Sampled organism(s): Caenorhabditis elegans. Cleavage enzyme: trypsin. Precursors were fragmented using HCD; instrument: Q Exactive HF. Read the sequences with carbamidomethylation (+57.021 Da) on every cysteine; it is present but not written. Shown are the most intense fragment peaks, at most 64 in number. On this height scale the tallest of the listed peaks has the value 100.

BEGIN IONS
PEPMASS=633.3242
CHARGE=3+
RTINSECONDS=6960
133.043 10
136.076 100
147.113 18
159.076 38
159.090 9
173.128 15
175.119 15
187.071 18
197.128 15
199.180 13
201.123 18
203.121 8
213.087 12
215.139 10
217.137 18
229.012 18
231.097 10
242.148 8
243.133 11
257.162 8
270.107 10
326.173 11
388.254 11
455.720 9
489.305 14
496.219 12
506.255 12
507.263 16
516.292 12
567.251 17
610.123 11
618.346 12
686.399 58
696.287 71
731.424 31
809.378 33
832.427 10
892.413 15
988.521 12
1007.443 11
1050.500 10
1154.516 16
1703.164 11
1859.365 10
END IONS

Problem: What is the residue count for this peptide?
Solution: The peptide is 17 residues long.

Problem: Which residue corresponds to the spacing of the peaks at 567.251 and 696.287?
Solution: It works out to 129.036, which fits glutamate (E) (residue mass 129.043).

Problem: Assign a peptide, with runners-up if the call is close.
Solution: HGDSVAELTEQLETLQK 99%

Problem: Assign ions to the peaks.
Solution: 147.113 y1+, 388.254 y3+, 489.305 y4+, 618.346 y5+, 731.424 y6+, 988.521 y8+, 496.219 b5+, 567.251 b6+, 696.287 b7+, 809.378 b8+, 455.720 b9++, 257.162 y2-H2O+, 892.413 b9-H2O+

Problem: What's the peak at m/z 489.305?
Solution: The ion y4+ gives the peak at m/z 489.305; it corresponds to the last 4 residues (TLQK), charge 1+.

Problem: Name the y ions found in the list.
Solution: y1, y3, y4, y5, y6 and y8.

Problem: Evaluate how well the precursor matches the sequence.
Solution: The deviation from the calculated m/z of 633.3216 is +4.2 ppm.

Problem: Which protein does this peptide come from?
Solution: Myosin-3 (myo-3, P12844), residues 1209 to 1225.